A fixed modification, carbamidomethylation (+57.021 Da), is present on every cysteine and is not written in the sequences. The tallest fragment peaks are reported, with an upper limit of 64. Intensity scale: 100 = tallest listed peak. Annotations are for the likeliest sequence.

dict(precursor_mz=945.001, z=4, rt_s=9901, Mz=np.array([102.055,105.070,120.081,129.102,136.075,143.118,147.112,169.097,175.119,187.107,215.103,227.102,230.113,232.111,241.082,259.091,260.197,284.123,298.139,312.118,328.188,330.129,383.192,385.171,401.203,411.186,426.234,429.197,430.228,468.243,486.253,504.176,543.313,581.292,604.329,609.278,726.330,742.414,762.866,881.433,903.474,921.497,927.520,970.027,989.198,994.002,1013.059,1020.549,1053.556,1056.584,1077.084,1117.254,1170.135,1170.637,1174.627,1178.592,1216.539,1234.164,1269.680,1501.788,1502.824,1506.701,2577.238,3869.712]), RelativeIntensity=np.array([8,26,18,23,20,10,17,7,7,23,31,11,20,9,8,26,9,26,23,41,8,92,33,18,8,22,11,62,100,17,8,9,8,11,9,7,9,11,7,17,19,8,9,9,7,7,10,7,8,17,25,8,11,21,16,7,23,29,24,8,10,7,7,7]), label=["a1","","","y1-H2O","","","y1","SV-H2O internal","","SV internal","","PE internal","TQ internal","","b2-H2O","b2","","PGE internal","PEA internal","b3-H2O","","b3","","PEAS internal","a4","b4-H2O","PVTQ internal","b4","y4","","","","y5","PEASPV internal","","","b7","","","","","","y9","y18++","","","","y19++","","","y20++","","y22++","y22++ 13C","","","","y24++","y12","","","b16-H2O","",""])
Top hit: EEAVPEASPVTQAGASVITVETVIQENVGAQKIPGEK selected as M+1 0.90
PTMs: none
Calculated monoisotopic mass: 3774.9527 Da
Explained intensity: 63%
Protein match: Band 4.1-like protein 2 (EPB41L2, O43491)
Location: 791-827
Neutral mass: 3775.975 Da (M+1 peak)
Residues whose order the peaks leave open: P5-A7, S8-A13, G14-A15, S16-V17, V20-Q25, E26-V28, G29-K32, P34-E36

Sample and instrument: Organism: Homo sapiens. Conditions of this sample: method: strong cation exchange fractionation; extract: strong cation exchange peptide fraction; fraction: SCX fraction 4. Cleavage enzyme: trypsin. The peptide ions were fragmented by HCD.